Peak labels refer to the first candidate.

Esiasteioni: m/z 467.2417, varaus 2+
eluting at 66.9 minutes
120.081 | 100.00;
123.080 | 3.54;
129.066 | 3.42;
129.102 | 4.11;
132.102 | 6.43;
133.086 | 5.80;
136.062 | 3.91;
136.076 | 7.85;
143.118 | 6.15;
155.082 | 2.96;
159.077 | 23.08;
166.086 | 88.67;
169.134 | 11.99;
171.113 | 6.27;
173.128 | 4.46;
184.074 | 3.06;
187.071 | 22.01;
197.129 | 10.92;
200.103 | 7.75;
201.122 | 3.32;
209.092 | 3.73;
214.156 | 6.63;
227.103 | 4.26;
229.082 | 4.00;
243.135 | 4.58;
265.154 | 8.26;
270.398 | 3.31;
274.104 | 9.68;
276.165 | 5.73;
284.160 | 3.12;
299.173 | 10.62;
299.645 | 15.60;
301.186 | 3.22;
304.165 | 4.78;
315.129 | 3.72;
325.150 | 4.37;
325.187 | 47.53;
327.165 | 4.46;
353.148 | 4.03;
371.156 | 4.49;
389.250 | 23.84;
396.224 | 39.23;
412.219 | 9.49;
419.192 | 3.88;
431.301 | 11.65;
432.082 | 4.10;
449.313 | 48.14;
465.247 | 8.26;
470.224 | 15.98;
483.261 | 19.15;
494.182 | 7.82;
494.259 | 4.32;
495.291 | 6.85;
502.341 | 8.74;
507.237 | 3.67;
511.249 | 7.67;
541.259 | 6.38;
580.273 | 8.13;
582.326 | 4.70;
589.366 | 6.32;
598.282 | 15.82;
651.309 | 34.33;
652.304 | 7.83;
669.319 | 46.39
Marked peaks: 166.086 -> y1+ | 265.154 -> y2+ | 187.071 -> b2+ | 274.104 -> b3+ | 371.156 -> b4+ | 470.224 -> b5+ | 598.282 -> b6+ | 669.319 -> b7+ | 353.148 -> b4-H2O+ | 580.273 -> b6-H2O+ | 651.309 -> b7-H2O+ | 159.077 -> a2+ | 143.118 -> int AV-CO | 169.134 -> int PV-CO | 171.113 -> int AV | 197.129 -> int PV | 200.103 -> int QA | 284.160 -> int SPV | 299.173 -> int VQA | 325.187 -> int PVQ | 396.224 -> int PVQA | 412.219 -> int SPVQ | 495.291 -> int PVQAV | 120.081 -> imm F
Possible peptides:
#1 DASPVQAVF (99%)
Formula: C42H64N10O14; Monoisotopic mass: 932.4603 Da; Error: +9.1 ppm; Cleavages seen: 7 of 8; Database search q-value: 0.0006; Source protein: WD repeat-containing protein 54 (WDR54, Q9H977); Protein positions: 114-122; Taxon: Homo sapiens; Neutral mass: 932.469 Da; Stretches of unproven order: D1-A2

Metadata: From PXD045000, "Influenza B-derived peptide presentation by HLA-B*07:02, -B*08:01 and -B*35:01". The material is from Homo sapiens. Sample details: strain: C1R.B*35:01; material: B-lymphoblastoid cells; genotype: transfected with HLA-B*35:01; treatment: uninfected; extract: HLA class I peptides immunopurified with W6/32 antibody; fraction: pool 1. The samples were not digested with a protease. Recorded on Q Exactive.